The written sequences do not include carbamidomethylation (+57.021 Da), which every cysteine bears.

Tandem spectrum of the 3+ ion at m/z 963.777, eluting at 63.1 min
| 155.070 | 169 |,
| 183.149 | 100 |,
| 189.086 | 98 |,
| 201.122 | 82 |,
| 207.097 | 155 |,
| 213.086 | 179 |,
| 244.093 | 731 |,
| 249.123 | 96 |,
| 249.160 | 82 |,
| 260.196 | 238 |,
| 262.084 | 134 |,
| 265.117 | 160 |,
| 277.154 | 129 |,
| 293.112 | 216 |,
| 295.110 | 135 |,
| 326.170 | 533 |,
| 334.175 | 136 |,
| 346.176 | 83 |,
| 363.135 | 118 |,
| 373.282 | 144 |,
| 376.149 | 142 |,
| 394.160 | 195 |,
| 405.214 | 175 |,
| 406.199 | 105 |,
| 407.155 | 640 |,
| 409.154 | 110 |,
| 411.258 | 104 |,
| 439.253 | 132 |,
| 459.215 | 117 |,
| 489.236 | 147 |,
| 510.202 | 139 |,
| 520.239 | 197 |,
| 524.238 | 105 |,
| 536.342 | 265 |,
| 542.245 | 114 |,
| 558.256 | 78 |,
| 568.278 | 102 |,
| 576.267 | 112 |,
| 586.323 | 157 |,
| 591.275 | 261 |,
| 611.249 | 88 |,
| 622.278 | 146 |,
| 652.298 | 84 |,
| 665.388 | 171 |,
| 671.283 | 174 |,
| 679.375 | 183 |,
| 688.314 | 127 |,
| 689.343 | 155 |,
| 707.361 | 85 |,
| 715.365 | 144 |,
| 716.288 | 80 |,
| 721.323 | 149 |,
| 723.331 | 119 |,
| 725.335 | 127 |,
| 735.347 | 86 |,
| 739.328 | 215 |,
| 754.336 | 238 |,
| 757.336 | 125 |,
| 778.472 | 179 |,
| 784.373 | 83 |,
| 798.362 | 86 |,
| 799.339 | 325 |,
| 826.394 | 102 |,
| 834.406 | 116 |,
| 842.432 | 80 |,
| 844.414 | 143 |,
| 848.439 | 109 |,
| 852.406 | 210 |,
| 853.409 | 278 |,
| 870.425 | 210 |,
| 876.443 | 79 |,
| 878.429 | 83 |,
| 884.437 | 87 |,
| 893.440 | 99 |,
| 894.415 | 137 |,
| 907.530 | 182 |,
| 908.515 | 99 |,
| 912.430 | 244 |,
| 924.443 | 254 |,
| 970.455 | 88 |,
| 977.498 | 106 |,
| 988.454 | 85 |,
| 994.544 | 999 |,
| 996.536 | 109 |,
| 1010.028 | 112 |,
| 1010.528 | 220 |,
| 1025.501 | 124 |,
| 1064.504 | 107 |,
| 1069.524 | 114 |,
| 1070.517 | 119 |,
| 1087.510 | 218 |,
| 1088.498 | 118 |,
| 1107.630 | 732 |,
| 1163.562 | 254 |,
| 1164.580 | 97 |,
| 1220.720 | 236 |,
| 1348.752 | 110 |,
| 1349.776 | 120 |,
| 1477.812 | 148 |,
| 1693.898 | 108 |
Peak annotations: [(207.097, "y_2"), (716.288, "y_6"), (244.093, "b_2"), (407.155, "b_3"), (520.239, "b_4"), (591.275, "b_5"), (754.336, "b_6"), (853.409, "b_7"), (924.443, "b_8"), (1087.510, "b_9"), (189.086, "y_2-H2O")]
Best candidate: DQYIAYVAYPLDLFEEGSVTNM[Oxidation]FTS (confidence 0.90)
Modifications: oxidation on M22
Molecular formula: C132H189N27O44S
Calculated monoisotopic mass: 2888.3102 Da
Peptide ends: one end was not made by the enzyme
Residues the ladder does not order: D1-Q2, P10-V19, T20-F23, T24-S25

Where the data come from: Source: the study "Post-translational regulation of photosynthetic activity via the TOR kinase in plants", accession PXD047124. Source species: Nicotiana benthamiana. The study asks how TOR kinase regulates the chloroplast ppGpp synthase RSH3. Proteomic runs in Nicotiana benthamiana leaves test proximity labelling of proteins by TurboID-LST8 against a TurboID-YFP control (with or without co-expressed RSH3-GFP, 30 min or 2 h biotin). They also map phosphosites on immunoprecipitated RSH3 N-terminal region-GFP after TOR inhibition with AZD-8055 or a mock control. The sample: material: leaf; treatment: AZD-8055 (TOR inhibitor); dose: 10 µM. The peptides come from proteins digested with trypsin. MS/MS on Q Exactive, fragmentation by HCD.